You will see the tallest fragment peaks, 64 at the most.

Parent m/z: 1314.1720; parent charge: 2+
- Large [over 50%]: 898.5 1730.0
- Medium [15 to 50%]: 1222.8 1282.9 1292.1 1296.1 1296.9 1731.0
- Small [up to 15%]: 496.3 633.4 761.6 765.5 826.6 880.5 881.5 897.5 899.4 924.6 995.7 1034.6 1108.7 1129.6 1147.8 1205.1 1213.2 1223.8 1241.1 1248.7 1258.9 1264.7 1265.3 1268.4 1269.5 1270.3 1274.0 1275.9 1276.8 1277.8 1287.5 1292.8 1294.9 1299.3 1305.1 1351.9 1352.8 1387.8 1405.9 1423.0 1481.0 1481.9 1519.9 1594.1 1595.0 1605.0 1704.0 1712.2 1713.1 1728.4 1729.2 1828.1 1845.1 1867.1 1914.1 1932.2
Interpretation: AR(+10.01)EELSSDK(+8.01)LEENIAYQYATIR(+10.01)
Match confidence: confident, 99%
PTMs: a heavy SILAC label on R2, a heavy SILAC label on K9 and a heavy SILAC label on R22; Precursor mass error: +2.3 ppm; Bonds covered: 13 of 21; From protein: Glucose-6-phosphate isomerase (pgi, A6QFH3); Neutral mass: 2626.329 Da; Order taken from the database: A1-E4, L5-S6, Y18-R22
Annotated peaks: 633.4 y5; 761.6 y6; 924.6 y7; 995.7 y8; 1108.7 y9; 1222.8 y10; 1351.9 y11; 1481.0 y12; 1594.1 y13; 1730.0 y14; 1845.1 y15; 1932.2 y16; 496.3 b4; 898.5 b8; 1034.6 b9; 1147.8 b10; 1276.8 b11; 1405.9 b12; 1519.9 b13; 1704.0 b15; 1867.1 b16; 1712.2 y14-H2O; 1828.1 y15-NH3; 1914.1 y16-H2O; 765.5 b7-H2O; 880.5 b8-H2O; 1258.9 b11-H2O; 1387.8 b12-H2O; 1605.0 a14; 899.4 b8 isotope; 1223.8 y10 isotope; 1277.8 b11 isotope; 1352.8 y11 isotope; 1481.9 y12 isotope; 1595.0 y13 isotope; 1731.0 y14 isotope

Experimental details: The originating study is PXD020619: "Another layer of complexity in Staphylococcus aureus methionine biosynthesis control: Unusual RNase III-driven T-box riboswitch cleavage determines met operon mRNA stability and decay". This one is from Staphylococcus aureus subsp. aureus str. Newman. The protease used was trypsin. Fragmentation method: CID. Fragment masses are of low resolution, good to about 0.5 m/z.